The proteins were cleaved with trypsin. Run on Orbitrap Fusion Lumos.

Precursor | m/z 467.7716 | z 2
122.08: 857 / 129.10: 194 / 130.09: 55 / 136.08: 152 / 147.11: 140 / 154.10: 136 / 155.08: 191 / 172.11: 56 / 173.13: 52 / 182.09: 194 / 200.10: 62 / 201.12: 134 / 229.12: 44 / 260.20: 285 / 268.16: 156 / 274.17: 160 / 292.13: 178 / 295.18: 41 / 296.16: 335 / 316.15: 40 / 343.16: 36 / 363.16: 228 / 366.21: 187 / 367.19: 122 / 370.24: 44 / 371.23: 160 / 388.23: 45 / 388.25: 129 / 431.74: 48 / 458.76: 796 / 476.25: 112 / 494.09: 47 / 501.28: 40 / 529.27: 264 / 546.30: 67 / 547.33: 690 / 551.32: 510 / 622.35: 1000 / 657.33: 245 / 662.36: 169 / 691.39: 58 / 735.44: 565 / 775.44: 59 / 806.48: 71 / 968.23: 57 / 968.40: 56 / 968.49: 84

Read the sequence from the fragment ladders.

Precursor at m/z 467.7716 and 2+, hence neutral mass 933.529 Da.

The y series is read from the C-terminus and starts from water plus a proton (19.018):
y1 147.11: +128.09 = K
y2 260.20: +113.09 = L/I
y3 388.25: +128.05 = Q
y4 551.32: +163.07 = Y
y5 622.35: +71.03 = A
y6 735.44: +113.09 = L/I
y7 806.48: +71.04 = A
Between the last y ion and the whole peptide (MH+): 128.06 = Q

For the matched peptide, QAIAYQLK, the calculated mass is 933.528 Da. The steps do not tell L from I, so the letters chosen there are not shown by the ladders.

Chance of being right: 99%
Peak assignments:
y1-H2O	129.10
y1-NH3	130.09
immonium Y	136.08
y1	147.11
a2	172.11
b2-H2O	182.09
b2	200.10
y2	260.20
int YQ	292.13
b3-H2O	295.18
b3-NH3	296.16
int AYQ	363.16
b4-H2O	366.21
b4-NH3	367.19
y3-H2O	370.24
y3-NH3	371.23
y3	388.25
prec-H2O²⁺	458.76
int IAYQ	476.25
b5-H2O	529.27
y4	551.32
y5	622.35
b6-H2O	657.33
y6	735.44
y7	806.48